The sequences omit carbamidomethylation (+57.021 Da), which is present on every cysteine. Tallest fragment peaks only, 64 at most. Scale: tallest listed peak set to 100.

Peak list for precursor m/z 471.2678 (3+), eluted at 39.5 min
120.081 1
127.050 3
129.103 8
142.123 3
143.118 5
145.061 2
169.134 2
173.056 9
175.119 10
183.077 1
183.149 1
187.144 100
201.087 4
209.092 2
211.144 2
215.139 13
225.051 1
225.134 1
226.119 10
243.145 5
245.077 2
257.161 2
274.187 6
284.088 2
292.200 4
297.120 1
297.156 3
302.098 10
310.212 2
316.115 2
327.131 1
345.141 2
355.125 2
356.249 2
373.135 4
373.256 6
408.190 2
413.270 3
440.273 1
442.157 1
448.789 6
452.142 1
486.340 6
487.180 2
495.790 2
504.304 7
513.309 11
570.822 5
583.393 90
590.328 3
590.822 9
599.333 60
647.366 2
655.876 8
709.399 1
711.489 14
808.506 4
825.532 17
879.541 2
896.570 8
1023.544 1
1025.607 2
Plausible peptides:
* TLGDEANKPLVVR, confident
Mods: none
Precursor mass error: -1.1 ppm
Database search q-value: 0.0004
Order not shown by the fragments: none
Peak annotations:
145.061 internal GD-CO
173.056 internal GD
175.119 y1
183.077 internal EA-H2O
183.149 internal PL-CO
187.144 a2
201.087 internal EA
211.144 internal PL
215.139 b2
243.145 internal NK
245.077 internal DE
257.161 y2-NH3
274.187 y2
284.088 internal GDE-H2O
292.200 y5++
302.098 internal GDE
310.212 internal PLV
316.115 internal DEA
356.249 y6++
373.135 internal GDEA
373.256 y3
413.270 y7++
440.273 y8-NH3++
448.789 y8++
486.340 y4
504.304 y9-H2O++
513.309 y9++
570.822 y10++
583.393 y5
590.328 y11-H2O++
590.822 y11-NH3++
599.333 y11++
647.366 y12-NH3++
655.876 y12++
711.489 y6
808.506 y7-NH3
825.532 y7
879.541 y8-NH3
896.570 y8
1025.607 y9

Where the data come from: Cleavage enzyme: trypsin. The instrument was Q Exactive, and the fragmentation method was HCD.